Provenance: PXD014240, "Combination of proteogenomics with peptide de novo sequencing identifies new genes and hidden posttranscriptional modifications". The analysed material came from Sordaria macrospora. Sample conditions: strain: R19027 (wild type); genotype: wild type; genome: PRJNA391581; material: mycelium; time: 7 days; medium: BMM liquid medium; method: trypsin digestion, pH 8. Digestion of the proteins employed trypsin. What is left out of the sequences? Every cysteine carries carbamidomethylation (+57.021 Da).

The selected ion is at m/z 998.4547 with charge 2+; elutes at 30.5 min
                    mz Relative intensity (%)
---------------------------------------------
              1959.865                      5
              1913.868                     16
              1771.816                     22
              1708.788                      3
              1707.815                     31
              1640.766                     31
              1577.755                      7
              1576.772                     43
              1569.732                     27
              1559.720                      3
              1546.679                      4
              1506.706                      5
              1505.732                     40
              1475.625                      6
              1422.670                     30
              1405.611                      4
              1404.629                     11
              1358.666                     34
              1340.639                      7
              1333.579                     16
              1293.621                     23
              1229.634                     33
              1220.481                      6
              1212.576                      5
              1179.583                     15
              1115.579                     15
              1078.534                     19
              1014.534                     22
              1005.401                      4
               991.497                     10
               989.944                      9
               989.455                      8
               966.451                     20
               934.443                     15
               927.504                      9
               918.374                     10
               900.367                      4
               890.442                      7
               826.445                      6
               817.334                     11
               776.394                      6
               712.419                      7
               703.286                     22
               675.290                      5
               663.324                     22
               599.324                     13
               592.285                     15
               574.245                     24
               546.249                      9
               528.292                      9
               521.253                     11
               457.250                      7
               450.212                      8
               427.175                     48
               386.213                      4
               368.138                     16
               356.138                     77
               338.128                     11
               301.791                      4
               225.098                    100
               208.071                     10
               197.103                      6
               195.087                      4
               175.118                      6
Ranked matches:
#1 SHMAFENTSTNIAAAQM[Oxidation]R: 99%
Modifications: oxidation on M17; Elemental formula: C81H130N26O29S2; Monoisotopic mass: 1994.8938 Da; Share of listed intensity explained: 84%; Bonds covered: 15 of 17; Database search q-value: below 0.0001; Protein: UTP--glucose-1-phosphate uridylyltransferase (SMACR_04810, A0A8S8ZWD4); Order taken from the database: S1-H2, Q16-M17
Assignments: 175.118 [y1 +R] | 450.212 [y3 +QM[Oxidation]] | 521.253 [y4 +A] | 592.285 [y5 +A] | 663.324 [y6 +A] | 890.442 [y8 +NI] | 991.497 [y9 +T] | 1078.534 [y10 +S] | 1179.583 [y11 +T] | 1293.621 [y12 +N] | 1422.670 [y13 +E] | 1569.732 [y14 +F] | 1640.766 [y15 +A] | 1771.816 [y16 +M] | 225.098 [b2 +SH] | 356.138 [b3 +M] | 427.175 [b4 +A] | 574.245 [b5 +F] | 703.286 [b6 +E] | 817.334 [b7 +N] | 918.374 [b8 +T] | 1005.401 [b9 +S] | 1220.481 [b11 +TN] | 1333.579 [b12 +I] | 1404.629 [b13 +A] | 1546.679 [b15 +AA] | 386.213 [y3-CH4SO] | 457.250 [y4-CH4SO] | 528.292 [y5-CH4SO] | 599.324 [y6-CH4SO] | 927.504 [y9-CH4SO] | 1014.534 [y10-CH4SO] | 1115.579 [y11-CH4SO] | 1358.666 [y13-CH4SO] | 1505.732 [y14-CH4SO] | 1576.772 [y15-CH4SO] | 1707.815 [y16-CH4SO] | 338.128 [b3-H2O] | 900.367 [b8-H2O] | 197.103 [a2] | 546.249 [a5] | 675.290 [a6] | 966.451 [prec-CH4SO 2+] | 989.455 [prec-H2O 2+] | 989.944 [prec-NH3 2+]